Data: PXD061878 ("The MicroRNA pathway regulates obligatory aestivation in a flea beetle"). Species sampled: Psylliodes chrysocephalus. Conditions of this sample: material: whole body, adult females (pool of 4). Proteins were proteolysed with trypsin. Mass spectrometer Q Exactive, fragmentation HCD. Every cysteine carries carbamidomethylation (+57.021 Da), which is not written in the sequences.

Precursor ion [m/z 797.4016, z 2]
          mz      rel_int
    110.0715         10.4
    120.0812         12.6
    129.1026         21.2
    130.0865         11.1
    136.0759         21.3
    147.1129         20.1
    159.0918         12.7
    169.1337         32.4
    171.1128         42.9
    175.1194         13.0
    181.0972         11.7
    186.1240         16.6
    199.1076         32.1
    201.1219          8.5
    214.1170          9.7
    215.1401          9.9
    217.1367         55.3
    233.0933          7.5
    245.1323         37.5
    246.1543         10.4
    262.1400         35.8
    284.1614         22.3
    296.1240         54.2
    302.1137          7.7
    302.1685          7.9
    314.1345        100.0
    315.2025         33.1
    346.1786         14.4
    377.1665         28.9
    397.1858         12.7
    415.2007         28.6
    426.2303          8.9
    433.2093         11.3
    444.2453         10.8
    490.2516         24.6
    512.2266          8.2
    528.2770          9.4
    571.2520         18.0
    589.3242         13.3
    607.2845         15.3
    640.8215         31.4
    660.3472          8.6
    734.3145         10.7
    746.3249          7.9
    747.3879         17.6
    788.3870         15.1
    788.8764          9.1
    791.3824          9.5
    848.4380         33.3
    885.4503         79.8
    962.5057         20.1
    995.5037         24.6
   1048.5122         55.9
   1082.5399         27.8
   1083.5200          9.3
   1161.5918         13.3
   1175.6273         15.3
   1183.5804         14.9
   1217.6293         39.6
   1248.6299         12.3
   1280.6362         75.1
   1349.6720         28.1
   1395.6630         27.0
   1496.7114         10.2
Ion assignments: y1 147.1129, y3 315.2025, y4 444.2453, y8 885.4503, y9 1048.5122, y10 1161.5918, y11 1248.6299, y12 1349.6720, b2 245.1323, b3 346.1786, b4 433.2093, y1-H2O 129.1026, y1-NH3 130.0865, y2-NH3 201.1219, y4-H2O 426.2303, b4-H2O 415.2007, a2 217.1367, int(TSI-H2O) 284.1614, int(TSI) 302.1685, int(PNMVE) 571.2520, Imm-Y 136.0759
Peptide: IMTSIYPNMVEPAK
How sure: 0.99
Source protein: Amine oxidase domain-containing protein (PSYICH_LOCUS12504, A0A9P0D8A2) | Protein positions: 125-138 | Order taken from the database: I1-M2, P7-V10, P12-A13